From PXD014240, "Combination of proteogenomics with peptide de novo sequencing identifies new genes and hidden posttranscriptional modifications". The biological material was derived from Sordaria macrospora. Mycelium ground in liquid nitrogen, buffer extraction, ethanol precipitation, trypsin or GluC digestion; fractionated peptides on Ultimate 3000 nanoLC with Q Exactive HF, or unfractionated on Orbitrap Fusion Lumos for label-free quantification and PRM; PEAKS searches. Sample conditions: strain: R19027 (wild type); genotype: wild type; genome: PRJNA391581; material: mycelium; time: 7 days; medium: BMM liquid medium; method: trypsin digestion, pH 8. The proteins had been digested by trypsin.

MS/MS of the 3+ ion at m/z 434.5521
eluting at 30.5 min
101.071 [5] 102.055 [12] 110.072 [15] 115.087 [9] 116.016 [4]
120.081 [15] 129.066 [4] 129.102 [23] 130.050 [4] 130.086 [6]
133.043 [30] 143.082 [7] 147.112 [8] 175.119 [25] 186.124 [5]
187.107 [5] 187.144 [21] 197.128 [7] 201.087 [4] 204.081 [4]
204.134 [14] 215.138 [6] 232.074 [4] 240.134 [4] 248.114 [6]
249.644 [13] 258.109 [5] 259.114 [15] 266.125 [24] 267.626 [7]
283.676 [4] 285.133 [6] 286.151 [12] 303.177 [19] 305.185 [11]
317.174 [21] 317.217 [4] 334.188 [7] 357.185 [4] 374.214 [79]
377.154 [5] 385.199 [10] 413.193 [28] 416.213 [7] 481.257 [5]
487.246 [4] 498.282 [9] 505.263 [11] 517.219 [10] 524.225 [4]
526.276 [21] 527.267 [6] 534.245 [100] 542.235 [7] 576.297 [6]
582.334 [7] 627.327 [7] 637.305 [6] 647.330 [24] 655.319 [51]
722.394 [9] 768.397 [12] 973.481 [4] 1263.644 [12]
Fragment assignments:
101.07  a2
102.06  immonium E
110.07  immonium H
120.08  immonium F
129.07  b2
133.04  immonium C(cam)
175.12  y1
204.08  C(+57.02)A-28 internal
232.07  C(+57.02)A internal
248.11  b3-18
259.11  y4-17^2+
266.13  b3
267.63  y4^2+
285.13  HF internal
286.15  y2-17
303.18  y2
357.19  y3-17
374.21  y3
385.20  a4
413.19  b4
498.28  a5
517.22  y4-17
526.28  b5
534.25  y4
627.33  a6
637.31  b6-18
647.33  y5
655.32  b6
768.40  b7
Peptide matches: {"GAHFIELC(+57.02)AQR": "confident, 99%"}
PTMs: carbamidomethylation on C8
Molecular formula: C56H88N18O16S
Monoisotopic mass: 1300.6346 Da
Error: -0.1 ppm
Share of listed intensity explained: 67%
Bonds covered: 9 of 10
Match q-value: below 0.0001
Protein match: methylcrotonoyl-CoA carboxylase (SMACR_05026, A0A8S9A7U3)
Likely also present: AADVAHHVTAWAAETGK [z=4] - b2 143.08, y1 147.11, y2 204.13, b3 258.11, y5 505.26, y6 576.30, b10 973.48